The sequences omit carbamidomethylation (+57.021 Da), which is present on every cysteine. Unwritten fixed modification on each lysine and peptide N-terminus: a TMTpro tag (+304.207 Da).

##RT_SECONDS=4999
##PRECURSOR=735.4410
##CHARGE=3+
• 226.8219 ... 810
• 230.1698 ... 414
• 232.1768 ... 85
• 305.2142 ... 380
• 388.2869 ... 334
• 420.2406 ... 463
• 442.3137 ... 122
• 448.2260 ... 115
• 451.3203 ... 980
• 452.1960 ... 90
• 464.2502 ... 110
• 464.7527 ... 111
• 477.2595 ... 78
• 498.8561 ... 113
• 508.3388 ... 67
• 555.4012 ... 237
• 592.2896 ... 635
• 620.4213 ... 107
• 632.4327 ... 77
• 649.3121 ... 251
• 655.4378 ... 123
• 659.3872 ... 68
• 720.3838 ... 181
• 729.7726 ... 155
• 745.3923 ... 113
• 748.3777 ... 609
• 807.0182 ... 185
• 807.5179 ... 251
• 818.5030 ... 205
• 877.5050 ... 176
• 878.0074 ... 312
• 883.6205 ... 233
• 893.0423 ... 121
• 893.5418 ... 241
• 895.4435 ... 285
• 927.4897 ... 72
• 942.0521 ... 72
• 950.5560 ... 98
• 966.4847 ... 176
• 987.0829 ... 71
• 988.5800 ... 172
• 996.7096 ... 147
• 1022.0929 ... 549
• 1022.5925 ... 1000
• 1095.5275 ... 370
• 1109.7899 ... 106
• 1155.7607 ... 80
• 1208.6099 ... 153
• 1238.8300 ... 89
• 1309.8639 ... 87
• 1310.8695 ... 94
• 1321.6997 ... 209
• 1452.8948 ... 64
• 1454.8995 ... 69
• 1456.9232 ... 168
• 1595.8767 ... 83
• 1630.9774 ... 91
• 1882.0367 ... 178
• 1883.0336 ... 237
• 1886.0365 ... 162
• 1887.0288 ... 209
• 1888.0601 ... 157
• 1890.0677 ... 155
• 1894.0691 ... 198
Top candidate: DGDGVFAELLKK
Confidence in the match: 99%
Modifications: only the fixed ones; Formula: C82[13C]21H169N17[15N]6O28; Calculated mass: 2203.3034 Da; Precursor mass error: -1.0 ppm; Bond coverage: 11 of 11; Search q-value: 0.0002; Protein: Putative Purine nucleoside phosphorylase (Bd0140, Q6MRE7); Location: 115-126; Measured neutral mass: 2203.301 Da; Residues the ladder does not order: none
Matched peaks:
m/z 451.32: y1
m/z 883.62: y2
m/z 442.31: y2(2+)
m/z 996.71: y3
m/z 498.86: y3(2+)
m/z 1109.79: y4
m/z 555.40: y4(2+)
m/z 1238.83: y5
m/z 1309.86: y6
m/z 655.44: y6(2+)
m/z 1456.92: y7
m/z 807.02: y9(2+)
m/z 893.04: y11(2+)
m/z 420.24: b1
m/z 477.26: b2
m/z 592.29: b3
m/z 649.31: b4
m/z 748.38: b5
m/z 895.44: b6
m/z 966.48: b7
m/z 1095.53: b8
m/z 1208.61: b9
m/z 1321.70: b10
m/z 877.51: b11(2+)
m/z 720.38: a5
m/z 729.77: precursor-NH3(3+)
m/z 305.21: cleaved tag
m/z 807.52: y9(2+) M+1
m/z 878.01: b11(2+) M+1
m/z 893.54: y11(2+) M+1
m/z 1310.87: y6 M+1

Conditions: Organism of origin: Bdellovibrio bacteriovorus HD100. Conditions of this sample: strain: HD100 and K-12 MG1655; material: cell pellet; genotype: wild type; medium: Ca/HEPES buffer. Cleaved with trypsin. Spectra from Orbitrap Fusion Lumos.